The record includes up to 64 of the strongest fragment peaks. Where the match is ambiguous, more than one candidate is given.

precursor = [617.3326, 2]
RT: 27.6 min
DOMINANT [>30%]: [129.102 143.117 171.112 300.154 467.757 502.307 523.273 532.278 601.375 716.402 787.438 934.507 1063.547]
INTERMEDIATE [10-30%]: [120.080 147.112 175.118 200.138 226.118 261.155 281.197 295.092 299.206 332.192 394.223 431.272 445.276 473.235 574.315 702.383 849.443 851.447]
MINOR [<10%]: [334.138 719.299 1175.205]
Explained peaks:
immonium F 120.080
a2 143.117
b2 171.112
y1 175.118
b3 300.154
internal FAD 334.138
y7++ 394.223
y3 431.272
y8++ 467.757
y4 502.307
y9-H2O++ 523.273
y9++ 532.278
y5 601.375
y6 716.402
y7 787.438
y8 934.507
y9 1063.547
What it could be: {"GLEFADVAQKR": "99%"}
Modified residues: none
Monoisotopic mass: 1232.6513 Da
Precursor mass error: -0.6 ppm
Backbone bonds with an ion: 8 of 10
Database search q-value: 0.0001
Species: Mycolicibacterium smegmatis
Precursor neutral mass: 1232.651 Da
Stretches of unproven order: G1-L2, Q9-K10

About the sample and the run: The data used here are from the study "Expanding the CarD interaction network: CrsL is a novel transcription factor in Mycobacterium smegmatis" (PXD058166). Sample from Mycolicibacterium smegmatis. Sample details: material: cells; genotype: ApeB-FLAG; treatment: anhydrotetracycline induction; dose: 10 ng/mL anhydrotetracycline; time: stationary phase (24 h); medium: Middlebrook 7H9 with 0.2% glycerol and 0.05% Tween 80; extract: anti-FLAG immunoprecipitation eluate. The protease here was trypsin. Fragmentation was carried out by HCD, with Orbitrap Fusion Lumos as the instrument.